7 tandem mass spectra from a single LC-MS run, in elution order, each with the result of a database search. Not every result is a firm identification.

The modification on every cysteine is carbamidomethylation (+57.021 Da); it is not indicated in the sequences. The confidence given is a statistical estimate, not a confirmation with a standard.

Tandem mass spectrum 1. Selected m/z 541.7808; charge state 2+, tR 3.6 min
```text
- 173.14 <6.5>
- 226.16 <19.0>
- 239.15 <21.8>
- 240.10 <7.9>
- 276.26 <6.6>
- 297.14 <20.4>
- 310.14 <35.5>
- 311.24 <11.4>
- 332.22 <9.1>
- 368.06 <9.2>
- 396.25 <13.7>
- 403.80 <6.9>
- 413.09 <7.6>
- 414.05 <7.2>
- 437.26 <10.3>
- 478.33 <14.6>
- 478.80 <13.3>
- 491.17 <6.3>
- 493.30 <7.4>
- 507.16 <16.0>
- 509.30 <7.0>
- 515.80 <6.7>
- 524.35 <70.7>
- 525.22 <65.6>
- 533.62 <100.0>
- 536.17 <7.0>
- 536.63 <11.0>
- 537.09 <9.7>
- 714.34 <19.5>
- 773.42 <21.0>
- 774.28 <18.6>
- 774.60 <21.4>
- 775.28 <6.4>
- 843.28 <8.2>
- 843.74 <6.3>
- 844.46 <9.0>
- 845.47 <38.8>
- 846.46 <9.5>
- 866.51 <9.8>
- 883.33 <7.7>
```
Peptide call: THANLEEIR - 40%; alternatively something unlisted - 60%
Ions assigned: 239.15 [b2]; 310.14 [b3]; 396.25 [a4]; 491.17 [y8^2+]; 509.30 [a5]; 533.62 [parent-NH3^2+]; 773.42 [y6]; 844.46 [y7]

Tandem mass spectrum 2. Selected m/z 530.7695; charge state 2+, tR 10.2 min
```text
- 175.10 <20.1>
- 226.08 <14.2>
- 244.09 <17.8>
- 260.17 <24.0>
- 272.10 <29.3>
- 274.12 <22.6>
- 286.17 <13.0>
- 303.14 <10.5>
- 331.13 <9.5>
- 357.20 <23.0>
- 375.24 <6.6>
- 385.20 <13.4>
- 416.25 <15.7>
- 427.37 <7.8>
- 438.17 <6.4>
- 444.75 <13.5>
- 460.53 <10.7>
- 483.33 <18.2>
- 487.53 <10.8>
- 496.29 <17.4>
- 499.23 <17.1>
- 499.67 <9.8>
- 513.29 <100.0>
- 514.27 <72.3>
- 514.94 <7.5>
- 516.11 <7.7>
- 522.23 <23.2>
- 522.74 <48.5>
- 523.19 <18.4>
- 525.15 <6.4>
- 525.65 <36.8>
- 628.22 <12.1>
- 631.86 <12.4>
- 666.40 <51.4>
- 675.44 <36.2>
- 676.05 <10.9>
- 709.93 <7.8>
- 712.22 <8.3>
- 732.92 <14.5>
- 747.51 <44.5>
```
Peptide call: RSSESEIPR - 80%; alternatively something unlisted - 20%
Ions assigned: 175.10 [y1]; 226.08 [b2-H2O]; 244.09 [b2]; 272.10 [y2]; 274.12 [b5^2+]; 303.14 [a3]; 331.13 [b3]; 385.20 [y3]; 496.29 [y4-H2O]; 514.27 [y4]; 522.74 [parent-NH3^2+]

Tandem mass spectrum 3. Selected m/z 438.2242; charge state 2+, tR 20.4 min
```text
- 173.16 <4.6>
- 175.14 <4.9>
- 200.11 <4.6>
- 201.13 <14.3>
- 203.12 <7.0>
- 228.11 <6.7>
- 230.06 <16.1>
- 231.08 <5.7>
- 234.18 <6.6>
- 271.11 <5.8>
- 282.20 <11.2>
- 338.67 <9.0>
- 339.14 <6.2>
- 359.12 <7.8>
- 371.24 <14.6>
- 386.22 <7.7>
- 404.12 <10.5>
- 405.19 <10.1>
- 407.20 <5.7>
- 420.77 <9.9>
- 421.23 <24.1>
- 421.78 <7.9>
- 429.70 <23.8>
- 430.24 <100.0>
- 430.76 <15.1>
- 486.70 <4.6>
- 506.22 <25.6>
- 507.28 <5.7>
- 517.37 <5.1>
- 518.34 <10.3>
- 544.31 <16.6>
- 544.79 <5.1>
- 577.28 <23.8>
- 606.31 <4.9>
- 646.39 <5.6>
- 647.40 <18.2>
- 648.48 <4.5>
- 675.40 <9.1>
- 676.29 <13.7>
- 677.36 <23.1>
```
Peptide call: not identified

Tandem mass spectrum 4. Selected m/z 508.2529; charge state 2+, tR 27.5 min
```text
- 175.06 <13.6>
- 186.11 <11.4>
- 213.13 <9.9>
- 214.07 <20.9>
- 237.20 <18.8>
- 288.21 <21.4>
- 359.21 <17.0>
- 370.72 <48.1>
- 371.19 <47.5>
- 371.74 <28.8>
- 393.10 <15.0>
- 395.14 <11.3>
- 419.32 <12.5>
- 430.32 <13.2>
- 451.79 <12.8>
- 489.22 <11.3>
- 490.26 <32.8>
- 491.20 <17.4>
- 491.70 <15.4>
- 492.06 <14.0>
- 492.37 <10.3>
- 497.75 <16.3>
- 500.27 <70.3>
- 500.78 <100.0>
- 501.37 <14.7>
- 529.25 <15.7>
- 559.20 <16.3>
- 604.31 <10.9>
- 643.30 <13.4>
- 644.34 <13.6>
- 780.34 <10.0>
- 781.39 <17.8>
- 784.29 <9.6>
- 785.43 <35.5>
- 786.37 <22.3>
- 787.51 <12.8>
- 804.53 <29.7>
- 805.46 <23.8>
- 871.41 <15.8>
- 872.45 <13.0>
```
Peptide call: not identified

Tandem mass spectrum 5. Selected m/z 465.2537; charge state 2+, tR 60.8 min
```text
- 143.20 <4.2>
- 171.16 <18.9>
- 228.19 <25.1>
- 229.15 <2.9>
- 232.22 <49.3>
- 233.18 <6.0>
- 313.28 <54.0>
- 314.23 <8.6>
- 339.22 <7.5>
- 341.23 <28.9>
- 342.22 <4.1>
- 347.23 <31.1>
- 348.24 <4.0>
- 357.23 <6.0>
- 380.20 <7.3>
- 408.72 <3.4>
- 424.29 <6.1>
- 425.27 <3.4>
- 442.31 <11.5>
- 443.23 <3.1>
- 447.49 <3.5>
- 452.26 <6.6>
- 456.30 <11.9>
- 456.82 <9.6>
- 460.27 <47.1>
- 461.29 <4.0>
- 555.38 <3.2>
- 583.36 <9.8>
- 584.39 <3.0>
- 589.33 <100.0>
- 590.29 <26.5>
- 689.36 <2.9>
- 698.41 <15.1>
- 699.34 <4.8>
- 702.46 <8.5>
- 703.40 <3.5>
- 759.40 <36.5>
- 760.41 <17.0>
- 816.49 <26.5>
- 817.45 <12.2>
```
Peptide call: LGGLELDGR - 90%; alternatively GLGIELDGR - 5%
Ions assigned for the leading candidate: 143.20 [a2]; 171.16 [b2]; 228.19 [b3]; 232.22 [y2]; 313.28 [a4]; 341.23 [b4]; 347.23 [y3]; 380.20 [y7^2+]; 408.72 [y8^2+]; 442.31 [y4-H2O or a5]; 452.26 [b5-H2O]; 456.30 [parent-H2O^2+]; 460.27 [y4]; 461.29 [y4 isotope]; 555.38 [a6]; 583.36 [b6]; 584.39 [b6 isotope]; 589.33 [y5]; 590.29 [y5 isotope]; 698.41 [b7]; 699.34 [b7 isotope]; 702.46 [y6]; 703.40 [y6 isotope]; 759.40 [y7]; 760.41 [y7 isotope]; 816.49 [y8]; 817.45 [y8 isotope]

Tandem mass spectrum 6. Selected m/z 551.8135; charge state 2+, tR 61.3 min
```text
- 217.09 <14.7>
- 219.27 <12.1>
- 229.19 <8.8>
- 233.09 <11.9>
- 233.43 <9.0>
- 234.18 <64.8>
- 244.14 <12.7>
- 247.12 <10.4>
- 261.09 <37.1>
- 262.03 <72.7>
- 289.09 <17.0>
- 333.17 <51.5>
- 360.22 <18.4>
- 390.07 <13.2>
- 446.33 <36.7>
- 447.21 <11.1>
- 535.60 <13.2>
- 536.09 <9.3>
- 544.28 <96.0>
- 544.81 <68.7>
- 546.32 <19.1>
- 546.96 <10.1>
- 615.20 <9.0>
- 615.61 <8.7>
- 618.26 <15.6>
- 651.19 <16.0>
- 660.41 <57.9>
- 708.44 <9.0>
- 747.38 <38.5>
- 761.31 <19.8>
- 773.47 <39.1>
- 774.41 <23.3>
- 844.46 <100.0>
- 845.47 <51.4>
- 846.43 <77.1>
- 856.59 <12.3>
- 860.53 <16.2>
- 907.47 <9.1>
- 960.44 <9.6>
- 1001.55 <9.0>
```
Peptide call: none found

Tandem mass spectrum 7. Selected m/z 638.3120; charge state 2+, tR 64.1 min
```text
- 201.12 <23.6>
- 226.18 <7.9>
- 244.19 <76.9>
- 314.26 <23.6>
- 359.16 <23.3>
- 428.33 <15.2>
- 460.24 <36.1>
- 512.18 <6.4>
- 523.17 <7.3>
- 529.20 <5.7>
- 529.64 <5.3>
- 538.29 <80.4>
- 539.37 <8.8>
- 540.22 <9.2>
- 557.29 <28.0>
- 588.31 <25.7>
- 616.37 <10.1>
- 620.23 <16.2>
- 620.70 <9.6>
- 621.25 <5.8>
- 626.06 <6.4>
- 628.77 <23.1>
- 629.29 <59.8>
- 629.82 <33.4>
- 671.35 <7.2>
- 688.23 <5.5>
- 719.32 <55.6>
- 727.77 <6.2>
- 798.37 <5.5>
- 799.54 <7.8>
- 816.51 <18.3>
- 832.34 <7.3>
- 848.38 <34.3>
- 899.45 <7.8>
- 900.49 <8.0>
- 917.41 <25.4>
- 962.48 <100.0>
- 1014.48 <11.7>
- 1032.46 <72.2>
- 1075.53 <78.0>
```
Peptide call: no peptide assigned

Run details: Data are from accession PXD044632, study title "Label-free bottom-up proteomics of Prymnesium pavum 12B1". The sample was prepared from Prymnesium parvum. Conditions of this sample: strain: 12B1; material: lyophilized cell pellet; extract: tryptic peptides (urea/SDS lysate). Enzymatic digestion was performed using trypsin. For these measurements the instrument was Orbitrap Fusion and fragmentation was done by CID. Low-resolution MS/MS; allow 0.5 m/z on fragment masses.